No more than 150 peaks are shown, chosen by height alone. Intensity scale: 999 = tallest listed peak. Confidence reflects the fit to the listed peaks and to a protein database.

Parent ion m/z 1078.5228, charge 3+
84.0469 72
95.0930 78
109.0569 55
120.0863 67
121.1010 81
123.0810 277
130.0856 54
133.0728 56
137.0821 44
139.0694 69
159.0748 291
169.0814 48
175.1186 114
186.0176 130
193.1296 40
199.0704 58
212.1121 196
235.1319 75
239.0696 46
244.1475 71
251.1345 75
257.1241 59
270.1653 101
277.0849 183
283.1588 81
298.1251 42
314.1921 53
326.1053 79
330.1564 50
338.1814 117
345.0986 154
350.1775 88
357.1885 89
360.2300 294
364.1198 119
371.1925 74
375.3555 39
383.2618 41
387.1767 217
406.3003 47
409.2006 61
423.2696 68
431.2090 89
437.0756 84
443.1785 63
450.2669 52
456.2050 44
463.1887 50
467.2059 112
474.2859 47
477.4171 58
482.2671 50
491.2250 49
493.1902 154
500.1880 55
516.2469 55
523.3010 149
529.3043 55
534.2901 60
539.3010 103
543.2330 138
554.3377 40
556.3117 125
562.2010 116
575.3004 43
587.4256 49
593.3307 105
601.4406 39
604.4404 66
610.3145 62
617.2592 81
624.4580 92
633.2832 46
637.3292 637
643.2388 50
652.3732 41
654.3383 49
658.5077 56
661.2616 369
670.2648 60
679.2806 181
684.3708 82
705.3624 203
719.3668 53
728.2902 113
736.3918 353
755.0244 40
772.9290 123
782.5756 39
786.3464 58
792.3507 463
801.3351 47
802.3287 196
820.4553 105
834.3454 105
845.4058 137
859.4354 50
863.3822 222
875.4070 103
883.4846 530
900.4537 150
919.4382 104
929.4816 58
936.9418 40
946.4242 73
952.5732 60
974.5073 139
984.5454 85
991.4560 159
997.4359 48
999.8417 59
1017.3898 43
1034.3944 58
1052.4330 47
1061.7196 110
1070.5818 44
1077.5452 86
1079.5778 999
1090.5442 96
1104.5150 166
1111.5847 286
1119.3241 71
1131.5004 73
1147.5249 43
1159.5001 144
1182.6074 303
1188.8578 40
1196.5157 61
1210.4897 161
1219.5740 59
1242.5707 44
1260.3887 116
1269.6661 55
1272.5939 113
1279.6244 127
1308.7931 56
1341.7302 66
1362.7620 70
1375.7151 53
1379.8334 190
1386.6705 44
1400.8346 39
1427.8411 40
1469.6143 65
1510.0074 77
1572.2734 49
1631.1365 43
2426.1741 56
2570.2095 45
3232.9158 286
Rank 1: SEM[+15.9949]ESVLAQLDNYGQQELADLFVNYNVK [90%]
PTMs: oxidation on M3; Elemental formula: C141H217N35O50S; Calculated mass: 3232.5234 Da; Precursor error: +7.2 ppm; Bonds covered: 13 of 27; Protein match: Glycine--tRNA ligase (GARS1, P41250); Protein's organism: Homo sapiens; Measured neutral mass: 3232.547 Da
Peaks accounted for: 130.0856 y1-17; 199.0704 b2-18; 360.2300 y3; 364.1198 b3; 371.1925 QEL internal; 463.1887 M[+15.9949]ESV internal; 491.2250 VNYN internal; 523.3010 y4; 637.3292 y5; 661.2616 b6-18; 719.3668 y6-17; 736.3918 y6; 792.3507 b7; 863.3822 b8; 883.4846 y7; 991.4560 b9; 1104.5150 b10; 1111.5847 y9; 1182.6074 y10; 1219.5740 b11

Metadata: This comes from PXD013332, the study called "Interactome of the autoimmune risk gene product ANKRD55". Sample species: Homo sapiens. FLAG immunoprecipitation; SDS-PAGE with SYPRO Ruby staining; whole lanes cut into gel pieces; in-gel trypsin digestion; nanoAcquity UPLC with BEH130 C18 column, 60 min gradient; LTQ Orbitrap XL DDA with CID top 6; some samples TiO2 phosphopeptide enrichment. The sample: strain: HEK293; material: cells; genotype: overexpression of FLAG-ANKRD55 isoform 001; extract: total protein extract, FLAG immunoprecipitate; method: nanoLC-MS/MS, LTQ Orbitrap XL, DDA CID. Digestion was done with trypsin. Which fragmentation method? CID.